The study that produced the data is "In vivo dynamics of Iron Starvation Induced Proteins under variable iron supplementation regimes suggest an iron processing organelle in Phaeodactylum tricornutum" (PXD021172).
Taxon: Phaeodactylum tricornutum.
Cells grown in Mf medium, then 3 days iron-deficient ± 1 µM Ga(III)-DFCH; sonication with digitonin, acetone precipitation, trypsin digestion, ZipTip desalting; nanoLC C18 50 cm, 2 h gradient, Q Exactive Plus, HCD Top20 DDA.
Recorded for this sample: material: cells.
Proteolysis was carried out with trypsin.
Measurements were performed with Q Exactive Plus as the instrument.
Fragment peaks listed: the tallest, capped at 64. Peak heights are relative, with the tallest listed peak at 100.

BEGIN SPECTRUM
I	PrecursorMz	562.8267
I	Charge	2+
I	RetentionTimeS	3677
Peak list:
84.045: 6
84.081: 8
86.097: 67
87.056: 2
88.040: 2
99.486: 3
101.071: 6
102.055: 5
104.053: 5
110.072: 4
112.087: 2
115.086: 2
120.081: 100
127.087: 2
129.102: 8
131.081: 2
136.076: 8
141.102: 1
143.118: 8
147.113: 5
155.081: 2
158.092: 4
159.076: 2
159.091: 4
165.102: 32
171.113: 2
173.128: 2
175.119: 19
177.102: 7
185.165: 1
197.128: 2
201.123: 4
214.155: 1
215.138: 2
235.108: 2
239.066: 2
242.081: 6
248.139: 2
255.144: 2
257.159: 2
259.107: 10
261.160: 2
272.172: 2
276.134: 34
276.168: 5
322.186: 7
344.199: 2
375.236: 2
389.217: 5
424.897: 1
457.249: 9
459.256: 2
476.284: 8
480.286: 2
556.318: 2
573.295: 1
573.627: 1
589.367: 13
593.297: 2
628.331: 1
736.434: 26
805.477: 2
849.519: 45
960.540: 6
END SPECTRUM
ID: FQLFLTTVR
Est. probability: 0.99
Precursor mass error: -0.1 ppm
Matched intensity: 68%
Bonds covered: 6 of 8
Source protein: Uncharacterized protein (PTTT1_LOCUS14330, A0A8J9T2I3)
Organism: Phaeodactylum tricornutum
Neutral mass: 1123.639 Da
Stretches of unproven order: F1-Q2, T7-V8
Marked peaks: 175.119 [y1], 375.236 [y3], 476.284 [y4], 589.367 [y5], 736.434 [y6], 849.519 [y7], 276.134 [b2], 389.217 [b3], 158.092 [y1-NH3], 257.159 [y2-NH3], 459.256 [y4-NH3], 480.286 [y8-H2O++], 259.107 [b2-NH3], 248.139 [a2], 173.128 [int(TV-CO)], 197.128 [int(LT-H2O)], 201.123 [int(TV)], 215.138 [int(LT)], 261.160 [int(LF)], 84.045 [imm(Q-NH3)], 86.097 [imm(L/I)], 101.071 [imm(Q)], 112.087 [imm(R-NH3)], 120.081 [imm(F)]